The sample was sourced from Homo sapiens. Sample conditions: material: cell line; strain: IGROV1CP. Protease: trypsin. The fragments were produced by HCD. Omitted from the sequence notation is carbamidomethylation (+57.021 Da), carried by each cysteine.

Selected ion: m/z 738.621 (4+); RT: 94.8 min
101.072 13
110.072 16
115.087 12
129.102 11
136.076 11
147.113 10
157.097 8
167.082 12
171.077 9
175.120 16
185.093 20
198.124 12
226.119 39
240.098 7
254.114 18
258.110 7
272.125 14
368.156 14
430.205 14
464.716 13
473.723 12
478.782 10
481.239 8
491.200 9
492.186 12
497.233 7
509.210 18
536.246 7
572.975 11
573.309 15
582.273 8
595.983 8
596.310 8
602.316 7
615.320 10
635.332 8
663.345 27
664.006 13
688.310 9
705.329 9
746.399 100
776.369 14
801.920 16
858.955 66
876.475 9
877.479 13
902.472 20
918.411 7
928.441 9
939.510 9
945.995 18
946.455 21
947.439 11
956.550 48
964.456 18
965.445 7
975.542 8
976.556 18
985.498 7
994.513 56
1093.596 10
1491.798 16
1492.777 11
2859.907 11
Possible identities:
1. QNHEPVATSPSSPQPAETHPTTLQGAIR, probability 0.90
Bond coverage: 11 of 27
From protein: Hepatitis A virus cellular receptor 1 (HAVCR1, Q96D42)
Precursor neutral mass: 2950.455 Da
Residues the ladder does not order: Q1-E4, P5-V6, T8-S9, P13-Q14, P15-T18, P20-I27
Assigned peaks: y14(2+) at 746.399 | y16(2+) at 858.955 | y19(2+) at 994.513 | y9 at 956.550 | PQ internal at 226.119 | y19(3+) at 663.345 | b9-H2O at 946.455 | y17(2+) at 902.472 | SP internal at 185.093 | b4 at 509.210 | y18(2+) at 945.995 | b9 at 964.456 | SPS-H2O internal at 254.114 | y14 at 1491.798 | imm. H at 110.072 | y1 at 175.120 | y15-NH3(2+) at 801.920 | y16(3+) isotope at 573.309 | b7 at 776.369 | ETH internal at 368.156 | b8-H2O(2+) at 430.205 | SPS internal at 272.125 | a1 at 101.072 | b4-NH3 at 492.186 | SP-H2O internal at 167.082 | PQ-CO internal at 198.124 | b9-H2O(2+) at 473.723 | b9-NH3 at 947.439 | y16(3+) at 572.975 | y10 at 1093.596 | y9(2+) at 478.782 | b6-NH3 at 688.310 | b4-H2O at 491.200 | y9-NH3 at 939.510 | b6 at 705.329 | SP-CO internal at 157.097 | y19-H2O(2+) at 985.498 | PSSPQ internal at 497.233 | PAETH internal at 536.246